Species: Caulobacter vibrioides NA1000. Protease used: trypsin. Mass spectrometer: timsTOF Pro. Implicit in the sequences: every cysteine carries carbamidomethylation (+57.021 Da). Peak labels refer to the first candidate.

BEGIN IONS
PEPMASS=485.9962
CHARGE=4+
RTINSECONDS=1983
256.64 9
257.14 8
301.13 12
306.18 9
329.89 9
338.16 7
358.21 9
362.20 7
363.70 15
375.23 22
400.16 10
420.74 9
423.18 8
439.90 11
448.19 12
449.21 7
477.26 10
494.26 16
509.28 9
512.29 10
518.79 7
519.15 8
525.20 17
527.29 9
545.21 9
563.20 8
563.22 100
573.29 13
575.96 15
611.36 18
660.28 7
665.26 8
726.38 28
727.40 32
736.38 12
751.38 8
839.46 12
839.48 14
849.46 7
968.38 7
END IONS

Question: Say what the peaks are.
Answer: 512.29 is y4, 611.36 is y5 +V, 306.18 is y5(2+), 726.38 is y6 +D, 363.70 is y6(2+), 839.48 is y7 +I, 301.13 is b2 +YH, 448.19 is b3 +F, 563.22 is b4 +D, 660.28 is b5 +P, 358.21 is y3-NH3, 545.21 is b4-H2O, 400.16 is HFD internal

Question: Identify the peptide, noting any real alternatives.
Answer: YHFDPQTNVIDVHISR
Certainty: 99%

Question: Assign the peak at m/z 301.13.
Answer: m/z 301.13: b2, the first 2 residues (YH), charge 1+.

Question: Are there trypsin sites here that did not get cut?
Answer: The peptide contains none.